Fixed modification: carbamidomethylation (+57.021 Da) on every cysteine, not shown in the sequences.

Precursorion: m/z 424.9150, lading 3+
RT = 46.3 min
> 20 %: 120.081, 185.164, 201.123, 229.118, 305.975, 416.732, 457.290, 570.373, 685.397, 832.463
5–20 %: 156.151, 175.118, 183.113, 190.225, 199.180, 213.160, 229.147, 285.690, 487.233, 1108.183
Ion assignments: 120.081 immonium F, 175.118 y1, 185.164 a2, 201.123 internal VE-CO, 213.160 b2, 229.118 internal VE, 229.147 y4²⁺, 285.690 y5²⁺, 416.732 y7²⁺, 457.290 y4, 570.373 y5, 685.397 y6, 832.463 y7
Putative peptide: IVEVFDIGPKR
Match confidence: very strong, 99%
Chemical formula: C59H97N15O16
Monoisotopic mass: 1271.7238 Da
Mass error: -0.5 ppm
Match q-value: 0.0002
Order taken from the database: I1-V2, E3-V4, G8-K10

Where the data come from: The sample was taken from Homo sapiens. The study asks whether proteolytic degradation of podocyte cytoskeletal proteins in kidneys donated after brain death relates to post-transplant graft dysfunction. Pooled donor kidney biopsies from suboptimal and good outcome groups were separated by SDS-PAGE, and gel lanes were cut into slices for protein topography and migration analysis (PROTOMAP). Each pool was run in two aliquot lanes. Sample details: run type: fraction series; material: kidney cortex biopsy, pooled; fraction: gel slice 05. Protein digestion was performed with trypsin. MS instrument: Q Exactive HF.